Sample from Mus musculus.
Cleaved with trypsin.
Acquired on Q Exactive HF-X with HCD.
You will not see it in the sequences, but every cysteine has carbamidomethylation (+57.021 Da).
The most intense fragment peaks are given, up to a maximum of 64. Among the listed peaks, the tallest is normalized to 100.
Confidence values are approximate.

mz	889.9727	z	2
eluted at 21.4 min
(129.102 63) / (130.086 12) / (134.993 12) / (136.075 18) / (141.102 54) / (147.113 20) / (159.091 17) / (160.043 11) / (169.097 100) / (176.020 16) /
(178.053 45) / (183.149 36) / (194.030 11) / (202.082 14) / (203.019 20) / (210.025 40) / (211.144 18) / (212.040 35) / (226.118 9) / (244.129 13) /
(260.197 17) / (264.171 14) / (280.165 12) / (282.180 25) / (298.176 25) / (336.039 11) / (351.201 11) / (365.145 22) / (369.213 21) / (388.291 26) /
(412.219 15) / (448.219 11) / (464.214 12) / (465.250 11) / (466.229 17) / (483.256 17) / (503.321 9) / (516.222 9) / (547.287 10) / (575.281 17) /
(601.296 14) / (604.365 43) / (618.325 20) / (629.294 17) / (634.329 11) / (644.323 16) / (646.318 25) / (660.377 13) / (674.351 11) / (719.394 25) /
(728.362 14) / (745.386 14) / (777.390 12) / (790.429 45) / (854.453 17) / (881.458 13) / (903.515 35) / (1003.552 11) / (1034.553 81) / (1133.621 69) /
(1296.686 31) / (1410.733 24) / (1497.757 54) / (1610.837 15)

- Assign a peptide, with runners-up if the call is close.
  APISNYVMLADTDKIK
Assignment confidence: secure, 99%

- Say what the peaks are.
  y1 147.11
y2 260.20
y3 388.29
y4 503.32
y5 604.37
y6 719.39
y7 790.43
y8 903.52
y9 1034.55
y10 1133.62
y11 1296.69
y12 1410.73
y13 1497.76
y14 1610.84
y15 2+ 854.45
b2 169.10
b3 282.18
b4 369.21
b5 483.26
b6 646.32
b7 745.39
y1-H2O 129.10
y1-NH3 130.09
b3-H2O 264.17
b4-H2O 351.20
b5-H2O 465.25
b5-NH3 466.23
b6-NH3 629.29
b7-NH3 728.36
a2 141.10
a6 618.33
precursor-NH3 2+ 881.46
internal PI-CO 183.15
internal SN 202.08
internal PI 211.14
internal DK 244.13
internal PIS-H2O 280.17
internal PIS 298.18
internal SNY 365.15
internal PISN 412.22
internal SNYV 464.21
internal PISNY 575.28
internal PISNYV 674.35
immonium Y 136.08

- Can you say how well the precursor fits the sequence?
  The theoretical value, m/z 889.9715, yields a relative error of +1.4 ppm.